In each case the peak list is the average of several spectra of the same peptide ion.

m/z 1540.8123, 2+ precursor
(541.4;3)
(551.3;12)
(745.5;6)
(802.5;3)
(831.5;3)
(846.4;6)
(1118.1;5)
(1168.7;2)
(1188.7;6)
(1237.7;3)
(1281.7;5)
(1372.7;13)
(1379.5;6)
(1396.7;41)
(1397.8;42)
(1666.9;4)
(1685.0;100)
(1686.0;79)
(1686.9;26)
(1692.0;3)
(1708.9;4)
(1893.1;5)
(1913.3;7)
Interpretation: [+144.1021]-EAPVGFTPPQLDPNTPSPIFAGSTGGLLR
Confidence: probable
Modifications: an iTRAQ 4-plex tag on the N-terminus
Intensity explained: 88%
Backbone bonds with an ion: 9 of 28
Assignments:
- b4, 541.4
- b6, 745.5
- y9, 831.5
- b7, 846.4
- y22²⁺, 1118.1
- y12, 1188.7
- b11, 1281.7
- y14, 1372.7
- b12-NH3, 1379.5
- b12, 1396.7
- b12 13C, 1397.8
- y17-H2O, 1666.9
- y17, 1685.0
- y17 13C, 1686.0
- b15-NH3, 1692.0
- b15, 1708.9
- b17, 1893.1
- y19, 1913.3

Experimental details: Source organism: Arabidopsis thaliana. The spectra were recorded with CID fragmentation. Fragment masses are of low resolution, good to about 0.5 m/z.